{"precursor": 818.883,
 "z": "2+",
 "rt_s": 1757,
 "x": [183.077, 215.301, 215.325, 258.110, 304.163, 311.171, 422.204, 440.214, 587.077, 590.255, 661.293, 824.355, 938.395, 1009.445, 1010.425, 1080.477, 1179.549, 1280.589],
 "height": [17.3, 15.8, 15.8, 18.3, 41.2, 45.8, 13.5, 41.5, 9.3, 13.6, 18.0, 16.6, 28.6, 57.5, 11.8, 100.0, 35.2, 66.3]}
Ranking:
1. EAGVTVAANYAGNDER, 99%
Formula: C67H105N21O27; Monoisotopic mass: 1635.7489 Da; Backbone bonds with an ion: 10 of 15
Ions assigned: 183.077 b2-H2O, 258.110 b3, 304.163 y2, 440.214 b5-H2O, 590.255 y5, 661.293 y6, 824.355 y7, 938.395 y8, 1009.445 y9, 1080.477 y10, 1179.549 y11, 1280.589 y12

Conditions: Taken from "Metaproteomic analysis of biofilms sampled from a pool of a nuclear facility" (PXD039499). Conditions of this sample: organism: biofilm bacterial community (Sphingomonas, Caulobacter, Acidovorax); material: biofilm scraped from pool wall; setting: storage pool for radioactive materials in a nuclear facility. The sample was digested using trypsin. The measurements were made on Q Exactive HF.